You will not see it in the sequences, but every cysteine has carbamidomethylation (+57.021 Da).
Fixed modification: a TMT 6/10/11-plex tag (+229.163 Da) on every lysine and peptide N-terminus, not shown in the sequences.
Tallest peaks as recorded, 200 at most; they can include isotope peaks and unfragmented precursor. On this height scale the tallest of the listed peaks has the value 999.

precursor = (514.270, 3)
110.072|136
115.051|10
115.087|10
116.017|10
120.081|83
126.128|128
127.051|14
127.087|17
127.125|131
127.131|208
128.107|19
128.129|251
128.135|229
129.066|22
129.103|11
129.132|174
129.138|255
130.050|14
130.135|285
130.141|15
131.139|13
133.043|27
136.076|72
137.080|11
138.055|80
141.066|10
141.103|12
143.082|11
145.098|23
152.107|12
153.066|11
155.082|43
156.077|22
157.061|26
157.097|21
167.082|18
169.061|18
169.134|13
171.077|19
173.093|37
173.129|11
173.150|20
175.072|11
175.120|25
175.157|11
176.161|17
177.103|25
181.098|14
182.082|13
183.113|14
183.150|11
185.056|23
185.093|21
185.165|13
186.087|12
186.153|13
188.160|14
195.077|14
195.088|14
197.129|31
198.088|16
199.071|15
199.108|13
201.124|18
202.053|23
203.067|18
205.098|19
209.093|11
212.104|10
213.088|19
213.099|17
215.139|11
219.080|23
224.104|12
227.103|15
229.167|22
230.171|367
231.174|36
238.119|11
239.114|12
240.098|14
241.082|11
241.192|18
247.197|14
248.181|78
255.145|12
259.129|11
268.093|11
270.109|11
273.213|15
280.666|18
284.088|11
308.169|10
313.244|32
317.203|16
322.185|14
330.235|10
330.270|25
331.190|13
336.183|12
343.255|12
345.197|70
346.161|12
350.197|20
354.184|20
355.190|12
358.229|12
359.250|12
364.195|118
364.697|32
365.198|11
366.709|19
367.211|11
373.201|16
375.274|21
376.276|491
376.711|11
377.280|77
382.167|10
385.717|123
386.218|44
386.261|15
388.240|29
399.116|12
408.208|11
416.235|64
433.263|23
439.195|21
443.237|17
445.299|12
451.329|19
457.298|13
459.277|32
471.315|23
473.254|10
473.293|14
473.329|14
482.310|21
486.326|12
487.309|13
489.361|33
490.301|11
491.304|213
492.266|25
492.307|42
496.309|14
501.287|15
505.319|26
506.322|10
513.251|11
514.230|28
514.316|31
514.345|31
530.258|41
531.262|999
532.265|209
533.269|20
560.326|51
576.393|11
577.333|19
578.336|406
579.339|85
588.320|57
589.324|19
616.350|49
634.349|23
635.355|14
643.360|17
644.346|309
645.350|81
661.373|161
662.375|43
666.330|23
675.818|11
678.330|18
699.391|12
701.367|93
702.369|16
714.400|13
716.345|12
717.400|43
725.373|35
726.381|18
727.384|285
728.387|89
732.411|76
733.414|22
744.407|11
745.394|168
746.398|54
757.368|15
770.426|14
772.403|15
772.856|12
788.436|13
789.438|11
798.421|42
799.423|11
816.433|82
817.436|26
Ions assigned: 376.28 y1 +K; 491.30 y2 +D; 578.34 y3 +S; 725.37 y4 +M(ox); 345.20 b1 +D; 416.24 b2 +A; 531.26 b3 +N(deam); 644.35 b4 +L; 745.39 b5 +T; 816.43 b6 +A; 359.25 y1-NH3; 473.29 y2-H2O; 560.33 y3-H2O; 280.67 y3-H2O 2+; 661.37 y4-CH4SO; 354.18 y4-H2O 2+; 732.41 y5-CH4SO; 727.38 b5-H2O; 798.42 b6-H2O; 317.20 a1; 388.24 a2; 616.35 a4; 717.40 a5; 788.44 a6; 145.10 internal TA-CO; 155.08 internal TA-H2O; 173.09 internal TA; 175.07 internal SD-CO; 185.06 internal SD-H2O; 197.13 internal LT-H2O; 203.07 internal SD; 215.14 internal LT; 219.08 internal AM(ox); 230.17 whole tag; 126.13 reporter; 127.13 reporter; 127.13 reporter; 128.13 reporter; 128.14 reporter; 129.13 reporter; 129.14 reporter; 130.14 reporter; 130.14 reporter; 131.14 reporter; 231.17 whole tag isotope; 377.28 y1 isotope; 492.31 y2 isotope; 532.27 b3 isotope; 533.27 b3 2nd isotope; 579.34 y3 isotope; 645.35 b4 isotope; 662.38 y4-CH4SO isotope; 726.38 y4 isotope; 728.39 b5-H2O isotope; 733.41 y5-CH4SO isotope; 746.40 b5 isotope; 789.44 a6 isotope; 799.42 b6-H2O isotope; 817.44 b6 isotope
Likeliest peptide: DAN(deam)LTAM(ox)SDK
Estimated confidence: 0.99
Lower-ranked matches: none found
Elemental formula: C58[13C]8H111N13[15N]2O24S
Protein's organism: Mus musculus
Stretches of unproven order: none

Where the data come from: The sample was taken from Mus musculus. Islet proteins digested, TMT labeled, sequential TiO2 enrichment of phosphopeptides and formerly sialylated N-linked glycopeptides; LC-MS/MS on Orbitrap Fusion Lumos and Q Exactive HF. Conditions of this sample: strain: C57BL/6J; material: pancreatic islets.